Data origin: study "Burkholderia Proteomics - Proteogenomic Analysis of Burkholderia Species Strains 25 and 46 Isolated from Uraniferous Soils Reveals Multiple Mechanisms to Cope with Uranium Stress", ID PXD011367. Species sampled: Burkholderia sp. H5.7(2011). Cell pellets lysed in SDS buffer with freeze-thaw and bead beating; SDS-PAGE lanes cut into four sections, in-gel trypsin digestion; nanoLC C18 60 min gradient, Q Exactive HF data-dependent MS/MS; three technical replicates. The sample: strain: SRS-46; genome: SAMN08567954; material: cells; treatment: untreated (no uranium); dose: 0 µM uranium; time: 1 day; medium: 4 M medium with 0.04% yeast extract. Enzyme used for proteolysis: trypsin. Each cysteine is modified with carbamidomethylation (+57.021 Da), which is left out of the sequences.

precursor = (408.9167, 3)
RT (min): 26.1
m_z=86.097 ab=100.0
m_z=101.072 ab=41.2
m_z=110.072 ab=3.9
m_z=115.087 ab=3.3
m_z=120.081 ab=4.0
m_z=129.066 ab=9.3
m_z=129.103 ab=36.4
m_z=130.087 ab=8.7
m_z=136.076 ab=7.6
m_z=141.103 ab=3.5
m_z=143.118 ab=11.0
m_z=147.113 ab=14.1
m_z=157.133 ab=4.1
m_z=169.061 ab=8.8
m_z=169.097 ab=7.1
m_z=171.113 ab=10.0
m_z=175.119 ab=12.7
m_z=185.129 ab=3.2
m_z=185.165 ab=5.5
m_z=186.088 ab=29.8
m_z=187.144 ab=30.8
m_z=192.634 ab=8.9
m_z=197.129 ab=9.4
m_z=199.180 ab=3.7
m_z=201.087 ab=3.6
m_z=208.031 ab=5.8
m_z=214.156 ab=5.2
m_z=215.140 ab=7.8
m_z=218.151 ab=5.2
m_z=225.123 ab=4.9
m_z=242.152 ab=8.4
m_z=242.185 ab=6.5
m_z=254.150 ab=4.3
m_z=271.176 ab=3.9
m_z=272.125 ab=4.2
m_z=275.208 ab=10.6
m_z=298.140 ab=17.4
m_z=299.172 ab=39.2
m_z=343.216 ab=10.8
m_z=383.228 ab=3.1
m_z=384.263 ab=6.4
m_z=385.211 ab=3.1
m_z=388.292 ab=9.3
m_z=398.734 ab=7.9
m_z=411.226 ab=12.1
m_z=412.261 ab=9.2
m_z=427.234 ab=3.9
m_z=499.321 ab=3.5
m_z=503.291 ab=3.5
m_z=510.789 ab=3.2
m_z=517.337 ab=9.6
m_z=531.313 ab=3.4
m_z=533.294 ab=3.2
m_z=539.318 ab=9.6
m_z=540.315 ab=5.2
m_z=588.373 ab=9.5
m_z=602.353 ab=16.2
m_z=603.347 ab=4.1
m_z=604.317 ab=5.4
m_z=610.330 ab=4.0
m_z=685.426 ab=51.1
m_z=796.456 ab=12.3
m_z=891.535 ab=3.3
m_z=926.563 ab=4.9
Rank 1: LGQIQPAELKK, 0.99
Elemental formula: C55H97N15O16; Calculated monoisotopic mass: 1223.7238 Da; Mass error: +3.7 ppm; Matched intensity: 72%; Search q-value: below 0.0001; Precursor neutral mass: 1223.728 Da
Matched peaks: 86.097 is immonium L/I | 101.072 is immonium Q | 129.103 is y1-H2O | 130.087 is y1-NH3 | 141.103 is int(PA-CO) | 143.118 is a2 | 147.113 is y1 | 169.097 is int(PA) | 171.113 is b2 | 186.088 is int(GQ) | 201.087 is int(AE) | 214.156 is int(QI-CO) | 242.152 is int(QI) | 242.185 is int(LK) | 271.176 is a3 | 275.208 is y2 | 298.140 is int(PAE) | 299.172 is b3 | 343.216 is y6²⁺ | 384.263 is a4 | 388.292 is y3 | 398.734 is y7-NH3²⁺ | 411.226 is int(PAEL) | 412.261 is b4 | 499.321 is y4-H2O | 517.337 is y4 | 539.318 is int(PAELK) | 540.315 is b5 | 588.373 is y5 | 685.426 is y6 | 796.456 is y7-NH3 | 926.563 is y8